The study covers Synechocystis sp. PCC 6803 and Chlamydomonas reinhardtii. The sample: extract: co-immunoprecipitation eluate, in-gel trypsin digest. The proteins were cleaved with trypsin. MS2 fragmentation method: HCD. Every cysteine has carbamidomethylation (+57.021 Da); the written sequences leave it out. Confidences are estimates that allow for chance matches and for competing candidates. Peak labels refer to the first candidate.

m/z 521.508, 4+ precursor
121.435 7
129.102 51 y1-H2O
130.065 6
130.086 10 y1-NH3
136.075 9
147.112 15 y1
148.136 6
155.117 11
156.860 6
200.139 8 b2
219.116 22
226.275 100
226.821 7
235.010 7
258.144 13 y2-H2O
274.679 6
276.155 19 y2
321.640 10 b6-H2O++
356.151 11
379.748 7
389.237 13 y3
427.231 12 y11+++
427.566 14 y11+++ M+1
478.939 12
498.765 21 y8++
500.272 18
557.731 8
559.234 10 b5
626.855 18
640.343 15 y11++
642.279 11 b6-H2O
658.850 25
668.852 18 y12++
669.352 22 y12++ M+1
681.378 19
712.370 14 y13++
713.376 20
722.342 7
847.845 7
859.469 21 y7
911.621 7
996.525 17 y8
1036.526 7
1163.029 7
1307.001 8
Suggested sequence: AKEDDTSGPSVHGNWIIEK
Confidence: confident
PTMs: none; Formula: C90H139N25O32; Intensity explained: 46%; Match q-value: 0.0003; Protein match: 4-alpha-glucanotransferase (CHLRE_02g095126v5, A0A2K3E1T5); Location: 77-95; Measured neutral mass: 2082.003 Da